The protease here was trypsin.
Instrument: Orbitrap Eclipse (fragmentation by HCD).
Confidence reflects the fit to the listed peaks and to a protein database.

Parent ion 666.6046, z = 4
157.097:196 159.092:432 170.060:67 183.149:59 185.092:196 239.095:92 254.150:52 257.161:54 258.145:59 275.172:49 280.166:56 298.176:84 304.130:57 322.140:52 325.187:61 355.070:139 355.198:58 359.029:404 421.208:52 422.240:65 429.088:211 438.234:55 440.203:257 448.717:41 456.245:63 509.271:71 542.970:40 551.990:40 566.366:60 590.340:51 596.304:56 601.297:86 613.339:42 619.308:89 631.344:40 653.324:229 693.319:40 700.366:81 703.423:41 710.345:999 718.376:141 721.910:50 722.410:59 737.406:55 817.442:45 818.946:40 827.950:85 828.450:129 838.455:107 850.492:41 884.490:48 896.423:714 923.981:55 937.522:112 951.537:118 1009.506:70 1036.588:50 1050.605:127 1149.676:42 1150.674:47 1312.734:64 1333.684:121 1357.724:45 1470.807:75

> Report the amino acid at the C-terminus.
Lysine, written K.

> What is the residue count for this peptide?
Its length is 25 residues.

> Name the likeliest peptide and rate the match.
SPLGTYVVTFHKPGVAIWGGSSFQK
Estimated probability: 99%

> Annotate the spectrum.
710.345  y7
896.423  y8
159.092  imm W
440.203  y8-NH3++
653.324  y6
157.097  a2
185.092  b2
718.376  b7
828.450  b16++ isotope
1333.684  y13
619.308  b6
601.297  b6-H2O
827.950  b16++
298.176  b3
700.366  b7-H2O
509.271  y4
1009.506  y9
422.240  y3
456.245  b5
325.187  int PGVA
258.145  y2-NH3
355.198  b4
304.130  int GTY-H2O
596.304  y5
280.166  b3-H2O
923.981  y17++
438.234  b5-H2O
257.161  y2-H2O
322.140  int GTY
254.150  int PGV
421.208  int GTYV
275.172  y2
884.490  b17++
817.442  b8
448.717  y8++
693.319  y7-NH3
818.946  b16-H2O++
631.344  int PLGTYV

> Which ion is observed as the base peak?
That's y7 at m/z 710.345, in other words the last 7 residues (GGSSFQK), charge 1+.

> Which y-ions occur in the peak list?
y2, y3, y4, y5, y6, y7, y8, y9, y13 and y17.

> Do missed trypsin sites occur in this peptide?
It has none.

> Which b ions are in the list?
b2, b3, b4, b5, b6, b7, b8, b16 and b17.